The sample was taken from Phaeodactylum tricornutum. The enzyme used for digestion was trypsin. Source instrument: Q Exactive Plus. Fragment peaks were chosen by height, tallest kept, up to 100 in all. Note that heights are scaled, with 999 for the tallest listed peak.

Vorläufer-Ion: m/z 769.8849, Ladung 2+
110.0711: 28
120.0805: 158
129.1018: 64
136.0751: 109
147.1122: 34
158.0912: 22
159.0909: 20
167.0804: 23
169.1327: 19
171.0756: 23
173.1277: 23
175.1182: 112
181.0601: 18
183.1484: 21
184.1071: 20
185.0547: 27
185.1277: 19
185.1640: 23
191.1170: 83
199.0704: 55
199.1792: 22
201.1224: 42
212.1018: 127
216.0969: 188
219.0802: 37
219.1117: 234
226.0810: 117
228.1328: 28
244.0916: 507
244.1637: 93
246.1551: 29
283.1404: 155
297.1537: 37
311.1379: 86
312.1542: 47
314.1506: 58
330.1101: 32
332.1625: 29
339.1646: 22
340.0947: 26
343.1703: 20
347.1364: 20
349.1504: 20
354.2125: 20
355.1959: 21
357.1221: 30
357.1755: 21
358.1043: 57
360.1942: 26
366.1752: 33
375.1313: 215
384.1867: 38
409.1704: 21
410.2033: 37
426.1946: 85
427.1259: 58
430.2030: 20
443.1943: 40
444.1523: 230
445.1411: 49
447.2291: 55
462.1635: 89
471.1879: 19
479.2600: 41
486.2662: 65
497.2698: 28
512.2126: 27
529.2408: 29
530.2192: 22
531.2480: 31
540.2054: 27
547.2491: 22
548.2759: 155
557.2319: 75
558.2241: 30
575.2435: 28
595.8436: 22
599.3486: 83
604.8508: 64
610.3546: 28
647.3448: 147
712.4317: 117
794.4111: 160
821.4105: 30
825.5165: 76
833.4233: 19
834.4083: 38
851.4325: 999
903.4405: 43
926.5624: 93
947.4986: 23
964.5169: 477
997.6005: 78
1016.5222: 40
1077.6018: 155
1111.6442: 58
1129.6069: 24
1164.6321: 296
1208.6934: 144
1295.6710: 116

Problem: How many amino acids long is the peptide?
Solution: 14 residues.

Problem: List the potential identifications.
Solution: NEMSLIGFVTSNAR
Match probability: 99%

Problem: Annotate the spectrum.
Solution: [(175.1182, "y1"), (246.1551, "y2"), (360.1942, "y3"), (447.2291, "y4"), (548.2759, "y5"), (647.3448, "y6"), (794.4111, "y7"), (851.4325, "y8"), (964.5169, "y9"), (1077.6018, "y10"), (1164.6321, "y11"), (1295.6710, "y12"), (244.0916, "b2"), (375.1313, "b3"), (462.1635, "b4"), (575.2435, "b5"), (158.0912, "y1-NH3"), (343.1703, "y3-NH3"), (430.2030, "y4-NH3"), (531.2480, "y5-NH3"), (833.4233, "y8-H2O"), (834.4083, "y8-NH3"), (947.4986, "y9-NH3"), (226.0810, "b2-H2O"), (357.1221, "b3-H2O"), (358.1043, "b3-NH3"), (444.1523, "b4-H2O"), (445.1411, "b4-NH3"), (557.2319, "b5-H2O"), (558.2241, "b5-NH3"), (216.0969, "a2"), (347.1364, "a3"), (547.2491, "a5"), (173.1277, "internal-SL-CO"), (201.1224, "internal-SL"), (219.0802, "internal-MS"), (314.1506, "internal-MSL-H2O"), (332.1625, "internal-MSL"), (120.0805, "imm F")]
Probable second peptide in the scan: FALPNATILLNQPK/2 at m/z 770.45, with y1 147.1122, b2 219.1117, y2 244.1637, y4 486.2662, y5 599.3486, y6 712.4317, y7 825.5165, y8 926.5624, y9 997.6005, y10 1111.6442, y11 1208.6934